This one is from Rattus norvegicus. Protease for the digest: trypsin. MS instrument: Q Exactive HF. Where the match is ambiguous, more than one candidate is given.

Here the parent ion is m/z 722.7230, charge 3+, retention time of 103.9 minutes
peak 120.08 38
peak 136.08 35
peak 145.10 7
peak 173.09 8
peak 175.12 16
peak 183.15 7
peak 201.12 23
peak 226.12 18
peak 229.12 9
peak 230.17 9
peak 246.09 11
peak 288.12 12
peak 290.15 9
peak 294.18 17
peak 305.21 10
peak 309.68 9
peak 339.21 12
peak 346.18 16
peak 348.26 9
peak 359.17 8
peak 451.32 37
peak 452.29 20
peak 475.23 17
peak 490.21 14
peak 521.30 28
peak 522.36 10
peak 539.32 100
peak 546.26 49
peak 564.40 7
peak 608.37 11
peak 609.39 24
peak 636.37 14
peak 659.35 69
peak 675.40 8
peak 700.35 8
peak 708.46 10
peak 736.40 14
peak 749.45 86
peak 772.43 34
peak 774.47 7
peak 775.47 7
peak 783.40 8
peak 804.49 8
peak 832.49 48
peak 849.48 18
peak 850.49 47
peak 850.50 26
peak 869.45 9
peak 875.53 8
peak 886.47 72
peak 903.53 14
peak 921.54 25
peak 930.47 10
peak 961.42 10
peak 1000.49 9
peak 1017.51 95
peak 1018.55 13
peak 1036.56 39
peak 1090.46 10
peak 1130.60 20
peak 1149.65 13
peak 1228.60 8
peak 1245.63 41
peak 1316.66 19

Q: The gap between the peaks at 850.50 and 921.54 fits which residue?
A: Observed difference: 71.04. Matching residue: alanine (A). Residue mass: 71.04.

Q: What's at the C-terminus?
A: The residue is arginine (R).

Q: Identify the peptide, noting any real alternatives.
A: (tmtpro)-FSPLTAN(deam)LMNLLAENGR
Est. probability: 99%

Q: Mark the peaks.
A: b2+ 539.32, y9+ 1017.51, b4+ 749.45, y8+ 886.47, y6+ 659.35, y5+ 546.26, b5-H2O+ 832.49, y11+ 1245.63, b7+ 1036.56, immonium F 120.08, y7+ 772.43, b2-H2O+ 521.30, b5+ 850.50, b6+ 921.54, internal N(deam)L-CO 201.12, y10+ 1130.60, b1+ 452.29, y12+ 1316.66, y4+ 475.23, y3+ 346.18, y1+ 175.12, b3+ 636.37, b6-H2O+ 903.53, b7-H2O+ 1018.55, b8+ 1149.65, internal TAN(deam) 288.12, a3+ 608.37, internal MN 246.09, whole tag 305.21, y9-NH3+ 1000.49, y8-NH3+ 869.45, internal N(deam)L 229.12, y13-H2O++ 700.35, internal TA 173.09, internal LMN 359.17, y11-NH3+ 1228.60, internal TA-CO 145.10

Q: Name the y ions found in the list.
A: y1, y3, y4, y5, y6, y7, y8, y9, y10, y11 and y12.

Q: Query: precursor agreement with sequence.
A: Using the theoretical m/z of 722.7231, one obtains an error of -0.2 ppm.

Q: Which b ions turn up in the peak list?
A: b1, b2, b3, b4, b5, b6, b7 and b8.

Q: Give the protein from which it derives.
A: ATP synthase peripheral stalk subunit OSCP, mitochondrial (Atp5po, Q06647), residues 101 to 117; it is shared, with other genes numbering 1.